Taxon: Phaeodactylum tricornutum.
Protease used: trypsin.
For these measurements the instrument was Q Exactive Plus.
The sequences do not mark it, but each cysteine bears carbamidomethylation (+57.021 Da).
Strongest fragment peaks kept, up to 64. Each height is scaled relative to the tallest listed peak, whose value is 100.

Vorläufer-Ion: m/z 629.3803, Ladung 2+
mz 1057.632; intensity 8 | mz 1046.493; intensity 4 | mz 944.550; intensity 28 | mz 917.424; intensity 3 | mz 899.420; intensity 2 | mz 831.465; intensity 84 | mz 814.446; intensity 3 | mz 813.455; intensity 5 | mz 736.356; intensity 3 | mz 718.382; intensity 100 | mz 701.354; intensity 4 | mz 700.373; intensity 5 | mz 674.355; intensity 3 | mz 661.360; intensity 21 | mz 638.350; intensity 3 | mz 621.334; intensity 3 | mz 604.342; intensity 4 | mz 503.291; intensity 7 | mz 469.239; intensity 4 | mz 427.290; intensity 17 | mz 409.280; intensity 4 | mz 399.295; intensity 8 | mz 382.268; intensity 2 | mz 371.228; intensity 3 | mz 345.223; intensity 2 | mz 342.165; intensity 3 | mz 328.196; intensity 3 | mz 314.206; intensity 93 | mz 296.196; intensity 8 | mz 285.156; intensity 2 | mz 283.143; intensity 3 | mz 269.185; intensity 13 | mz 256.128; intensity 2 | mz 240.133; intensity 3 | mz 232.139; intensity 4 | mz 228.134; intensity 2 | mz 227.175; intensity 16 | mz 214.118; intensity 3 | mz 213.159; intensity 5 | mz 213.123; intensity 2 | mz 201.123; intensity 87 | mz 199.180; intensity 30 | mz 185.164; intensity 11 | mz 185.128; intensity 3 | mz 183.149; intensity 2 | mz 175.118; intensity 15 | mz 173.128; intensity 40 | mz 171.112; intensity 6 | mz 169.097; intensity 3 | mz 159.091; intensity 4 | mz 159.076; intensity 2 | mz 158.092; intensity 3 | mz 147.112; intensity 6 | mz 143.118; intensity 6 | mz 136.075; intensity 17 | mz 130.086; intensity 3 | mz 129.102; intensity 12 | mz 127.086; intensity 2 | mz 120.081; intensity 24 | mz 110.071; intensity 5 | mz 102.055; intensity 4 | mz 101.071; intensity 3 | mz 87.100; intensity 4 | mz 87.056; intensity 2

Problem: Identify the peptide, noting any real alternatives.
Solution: SLLIIGGTGTLGR
Chance of being right: 99%
Runners-up: none

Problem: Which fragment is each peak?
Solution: internal IG-CO at 143.12 | y1-NH3+ at 158.09 | internal GT at 159.08 | internal IG at 171.11 | a2+ at 173.13 | y1+ at 175.12 | internal LL-CO at 199.18 | b2+ at 201.12 | internal LL at 227.18 | internal IGG at 228.13 | y2+ at 232.14 | b3-H2O+ at 296.20 | b3+ at 314.21 | y3-NH3+ at 328.20 | y3+ at 345.22 | a4+ at 399.30 | b4-H2O+ at 409.28 | b4+ at 427.29 | y5+ at 503.29 | y6+ at 604.34 | y7+ at 661.36 | y8-H2O+ at 700.37 | y8-NH3+ at 701.35 | y8+ at 718.38 | y9-H2O+ at 813.46 | y9-NH3+ at 814.45 | y9+ at 831.47 | y10+ at 944.55 | y11+ at 1057.63

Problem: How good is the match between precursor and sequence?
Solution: Calculated m/z 629.3799 implies an error of +0.6 ppm.

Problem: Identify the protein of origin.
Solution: NmrA-like domain-containing protein (ycf39, A0A6B9XSA1), residues 2 to 14.

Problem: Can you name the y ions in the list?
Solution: y1, y2, y3, y5, y6, y7, y8, y9, y10 and y11.

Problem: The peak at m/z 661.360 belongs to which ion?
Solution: m/z 661.360, ion y7+, the last 7 residues (GTGTLGR), charge 1+.